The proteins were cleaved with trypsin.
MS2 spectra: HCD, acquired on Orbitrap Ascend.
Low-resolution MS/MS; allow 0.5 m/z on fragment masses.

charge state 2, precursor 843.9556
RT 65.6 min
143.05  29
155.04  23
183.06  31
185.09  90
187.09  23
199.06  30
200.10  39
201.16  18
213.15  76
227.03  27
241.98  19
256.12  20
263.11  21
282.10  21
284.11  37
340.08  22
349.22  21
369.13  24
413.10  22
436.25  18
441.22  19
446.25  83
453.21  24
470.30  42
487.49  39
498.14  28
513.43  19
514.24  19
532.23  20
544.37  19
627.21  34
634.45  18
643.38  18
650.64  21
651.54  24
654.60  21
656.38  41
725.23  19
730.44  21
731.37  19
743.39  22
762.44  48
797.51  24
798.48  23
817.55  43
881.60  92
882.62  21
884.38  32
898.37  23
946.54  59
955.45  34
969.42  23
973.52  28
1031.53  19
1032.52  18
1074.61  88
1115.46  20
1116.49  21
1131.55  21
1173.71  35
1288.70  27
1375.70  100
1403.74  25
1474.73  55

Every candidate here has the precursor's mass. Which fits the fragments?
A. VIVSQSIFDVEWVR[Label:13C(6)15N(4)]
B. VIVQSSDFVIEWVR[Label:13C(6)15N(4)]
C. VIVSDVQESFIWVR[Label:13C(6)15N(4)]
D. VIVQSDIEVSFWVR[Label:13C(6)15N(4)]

It's C: VIVSDVQESFIWVR[Label:13C(6)15N(4)].

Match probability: 0.99
Fragment matches:
185.09  y1 or a2
213.15  b2
284.11  y2
453.21  y3-NH3
470.30  y3
730.44  y5
817.55  y6
946.54  y7
1074.61  y8
1173.71  y9
1288.70  y10
1375.70  y11
1403.74  b12
1474.73  y12